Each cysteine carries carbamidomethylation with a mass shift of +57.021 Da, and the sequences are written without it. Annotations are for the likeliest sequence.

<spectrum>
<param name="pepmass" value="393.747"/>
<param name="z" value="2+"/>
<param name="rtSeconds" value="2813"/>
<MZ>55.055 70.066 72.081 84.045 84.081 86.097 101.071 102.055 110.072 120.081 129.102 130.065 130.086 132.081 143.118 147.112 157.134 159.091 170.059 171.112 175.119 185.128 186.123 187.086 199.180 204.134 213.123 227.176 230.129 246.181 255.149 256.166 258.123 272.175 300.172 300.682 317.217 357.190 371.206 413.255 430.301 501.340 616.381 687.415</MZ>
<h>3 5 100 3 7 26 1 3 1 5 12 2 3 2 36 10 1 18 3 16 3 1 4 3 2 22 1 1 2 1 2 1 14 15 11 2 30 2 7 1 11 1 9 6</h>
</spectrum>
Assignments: [(72.08, "imm V"), (84.08, "imm K-NH3"), (86.10, "imm L/I"), (129.10, "y(1)-H2O"), (130.09, "y(1)-NH3"), (143.12, "a(2)"), (147.11, "y(1)"), (159.09, "imm W"), (171.11, "b(2)"), (186.12, "y(2)-H2O"), (199.18, "int IL-CO"), (204.13, "y(2)"), (227.18, "int IL"), (230.13, "int AW-CO"), (258.12, "int AW"), (272.18, "int WI-CO"), (300.17, "int WI"), (317.22, "y(3)"), (357.19, "b(3)"), (371.21, "int AWI"), (413.26, "int WIL"), (430.30, "y(4)"), (616.38, "y(5)"), (687.42, "y(6)")]
Best match: VAWILGK
Certainty: almost certain, 99%
Calculated monoisotopic mass: 785.4800 Da | Matched intensity: 89% | Cleavages seen: 6 of 6 | Protein match: Ribosomal protein S16 (PTTT1_LOCUS46851, A0A8J9T583) | Position in protein: 73-79 | Taxon: Phaeodactylum tricornutum

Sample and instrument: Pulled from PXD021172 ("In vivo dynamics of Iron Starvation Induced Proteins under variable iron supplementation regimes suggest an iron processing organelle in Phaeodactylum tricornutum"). The sample originates from Phaeodactylum tricornutum. Sample details: material: cells. Protease used: trypsin. Data were collected on Q Exactive Plus.